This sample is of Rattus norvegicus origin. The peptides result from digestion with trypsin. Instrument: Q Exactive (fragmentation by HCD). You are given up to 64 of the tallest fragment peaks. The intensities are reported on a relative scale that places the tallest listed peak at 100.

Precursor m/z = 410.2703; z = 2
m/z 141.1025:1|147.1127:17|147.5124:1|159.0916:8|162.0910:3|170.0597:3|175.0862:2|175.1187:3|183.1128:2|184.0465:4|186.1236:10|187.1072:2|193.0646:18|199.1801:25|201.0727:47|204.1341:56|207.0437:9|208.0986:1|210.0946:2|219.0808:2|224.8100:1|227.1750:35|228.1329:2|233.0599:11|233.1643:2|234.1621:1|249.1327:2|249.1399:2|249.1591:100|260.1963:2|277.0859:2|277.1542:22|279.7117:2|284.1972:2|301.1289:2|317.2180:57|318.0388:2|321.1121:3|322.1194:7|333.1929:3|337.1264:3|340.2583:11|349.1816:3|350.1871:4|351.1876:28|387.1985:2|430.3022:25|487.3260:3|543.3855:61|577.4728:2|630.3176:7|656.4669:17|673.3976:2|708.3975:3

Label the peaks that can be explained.
249.1591: a(2)
543.3855: y(5)
317.2180: y(3)
204.1341: y(2)
227.1750: int(IL)
199.1801: int(IL-28)
430.3022: y(4)
277.1542: b(2)
147.1127: y(1)
656.4669: y(6)
340.2583: int(ILL)
186.1236: y(2)-18
187.1072: y(2)-17
284.1972: int(LLG)

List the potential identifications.
YILLLGK (confidence 99%)

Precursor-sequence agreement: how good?
theoretical_mz=410.2706; error=-0.6 ppm.